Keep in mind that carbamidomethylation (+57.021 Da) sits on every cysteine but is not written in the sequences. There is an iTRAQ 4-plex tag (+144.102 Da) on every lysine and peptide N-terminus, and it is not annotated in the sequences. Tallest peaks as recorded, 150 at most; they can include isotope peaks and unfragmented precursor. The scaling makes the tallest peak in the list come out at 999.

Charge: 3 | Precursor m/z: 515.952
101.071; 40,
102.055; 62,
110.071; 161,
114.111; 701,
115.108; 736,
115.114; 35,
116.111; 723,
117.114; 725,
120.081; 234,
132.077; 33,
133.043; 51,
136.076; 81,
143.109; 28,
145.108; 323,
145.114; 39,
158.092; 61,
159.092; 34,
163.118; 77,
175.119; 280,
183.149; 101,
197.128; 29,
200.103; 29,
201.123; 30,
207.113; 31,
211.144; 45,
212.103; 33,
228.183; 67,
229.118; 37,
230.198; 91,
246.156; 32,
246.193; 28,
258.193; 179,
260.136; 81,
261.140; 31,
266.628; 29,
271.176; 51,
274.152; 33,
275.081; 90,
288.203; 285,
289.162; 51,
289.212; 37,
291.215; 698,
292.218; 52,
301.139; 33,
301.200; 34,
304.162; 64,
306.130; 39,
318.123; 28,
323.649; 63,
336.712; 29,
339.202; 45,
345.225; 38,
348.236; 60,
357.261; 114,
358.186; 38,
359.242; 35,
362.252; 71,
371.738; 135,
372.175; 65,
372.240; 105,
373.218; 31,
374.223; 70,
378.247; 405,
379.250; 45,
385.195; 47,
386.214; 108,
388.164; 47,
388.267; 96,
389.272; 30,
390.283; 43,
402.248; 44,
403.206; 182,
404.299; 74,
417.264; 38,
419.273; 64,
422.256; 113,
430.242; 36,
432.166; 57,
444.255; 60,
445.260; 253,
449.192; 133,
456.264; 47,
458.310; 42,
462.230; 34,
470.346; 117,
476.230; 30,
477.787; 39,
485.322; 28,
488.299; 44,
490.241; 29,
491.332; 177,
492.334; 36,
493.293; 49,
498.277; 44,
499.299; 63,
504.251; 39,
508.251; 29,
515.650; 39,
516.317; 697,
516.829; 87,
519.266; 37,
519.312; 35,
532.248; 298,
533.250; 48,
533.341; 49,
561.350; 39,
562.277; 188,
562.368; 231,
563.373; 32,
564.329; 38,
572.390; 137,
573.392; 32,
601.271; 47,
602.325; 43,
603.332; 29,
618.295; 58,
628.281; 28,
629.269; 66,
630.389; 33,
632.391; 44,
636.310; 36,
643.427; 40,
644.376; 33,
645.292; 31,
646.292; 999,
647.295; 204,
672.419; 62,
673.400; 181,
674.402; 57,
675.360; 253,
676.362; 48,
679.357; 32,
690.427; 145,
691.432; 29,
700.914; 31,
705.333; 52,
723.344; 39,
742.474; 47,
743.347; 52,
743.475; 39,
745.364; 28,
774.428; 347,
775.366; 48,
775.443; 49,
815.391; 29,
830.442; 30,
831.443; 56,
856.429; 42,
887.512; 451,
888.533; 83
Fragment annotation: y1 +K 291.22; y2 +S 378.25; y3 +L 491.33; y4 +A 562.37; y5 +Q 690.43; b2 +GS 289.16; b3 +N 403.21; b4 +E 532.25; b5 +N 646.29; b6 +P 743.35; b7 +L 856.43; y5-H2O 672.42; y5-NH3 673.40; y5-H2O^2 336.71; y8-NH3^2 499.30; b3-H2O 385.20; b5-H2O 628.28; b5-NH3 629.27; a4 504.25; a5 618.30; internal-PLQ 339.20; imm Q 101.07; imm E 102.06; tag ion 145.11; reporter ion 114.11; reporter ion 115.11; reporter ion 115.11; reporter ion 116.11; reporter ion 117.11; y1 isotope 292.22; y2 isotope 379.25; y3 isotope 492.33; b4 isotope 533.25; y4 isotope 563.37; b5 isotope 647.30; y5-NH3 isotope 674.40; y5 isotope 691.43
Best hit: GSNENPLQALSK (99%)
Elemental formula: C60[13C]6H112N18[15N]2O22
Cleavages seen: 10 of 11
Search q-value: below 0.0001
Protein match: Thioredoxin domain-containing protein 2 (Txndc2, Q6P902)
Location: 13-24
Protein's organism: Mus musculus
Precursor neutral mass: 1544.834 Da

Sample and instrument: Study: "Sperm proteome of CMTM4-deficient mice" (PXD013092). Sample source (organism): Mus musculus. Recorded for this sample: material: sperm; itraq mix: Cmtm4 knockout and wild type. Proteolysis was carried out with trypsin. Source instrument: Q Exactive.